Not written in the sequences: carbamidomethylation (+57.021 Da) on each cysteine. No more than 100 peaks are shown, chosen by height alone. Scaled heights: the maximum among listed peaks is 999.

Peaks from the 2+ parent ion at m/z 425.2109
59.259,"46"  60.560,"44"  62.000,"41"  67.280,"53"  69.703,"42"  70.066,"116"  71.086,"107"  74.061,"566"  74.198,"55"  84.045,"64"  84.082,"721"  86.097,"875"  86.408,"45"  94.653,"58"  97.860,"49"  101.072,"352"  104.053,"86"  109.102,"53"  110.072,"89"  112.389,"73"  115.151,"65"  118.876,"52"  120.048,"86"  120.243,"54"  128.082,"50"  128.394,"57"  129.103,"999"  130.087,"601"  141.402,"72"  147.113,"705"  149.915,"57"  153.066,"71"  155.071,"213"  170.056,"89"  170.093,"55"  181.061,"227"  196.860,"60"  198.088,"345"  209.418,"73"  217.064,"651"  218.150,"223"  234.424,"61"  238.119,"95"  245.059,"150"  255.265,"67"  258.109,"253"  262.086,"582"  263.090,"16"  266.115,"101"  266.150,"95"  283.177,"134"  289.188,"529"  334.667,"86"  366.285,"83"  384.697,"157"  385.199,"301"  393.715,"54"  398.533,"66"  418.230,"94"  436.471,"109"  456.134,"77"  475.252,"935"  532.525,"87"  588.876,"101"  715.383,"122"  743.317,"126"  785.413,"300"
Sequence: M[Oxidation]NIGEAAK
Conf.: 99%
Alternatives: none close
Molecular formula: C34H60N10O13S | Calculated monoisotopic mass: 848.4062 Da | Explained intensity: 55% | Bonds covered: 6 of 7 | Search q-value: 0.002 | Protein: Uncharacterized HTH-type transcriptional regulator PA4778 (PA4778, Q9HV30) | Location: 1-8 | Neutral mass: 848.407 Da
Marked peaks: y1 +K (147.113), y2 +A (218.150), y3 +A (289.188), y4 +E (418.230), y5 +G (475.252), b2 +M[Oxidation]N (262.086), y1-H2O (129.103), y1-NH3 (130.087), b2-CH4SO (198.088), b2-NH3 (245.059), a1 (120.048), int GEA (258.109), imm E-H2O (84.045), imm K-NH3 (84.082), imm L/I (86.097), imm M (104.053), b2+i (263.090)

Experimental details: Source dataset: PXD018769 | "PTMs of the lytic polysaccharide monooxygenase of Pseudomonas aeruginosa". The sample analysed here came from Pseudomonas aeruginosa. The digestion used trypsin. Mass spectrometer: Q Exactive.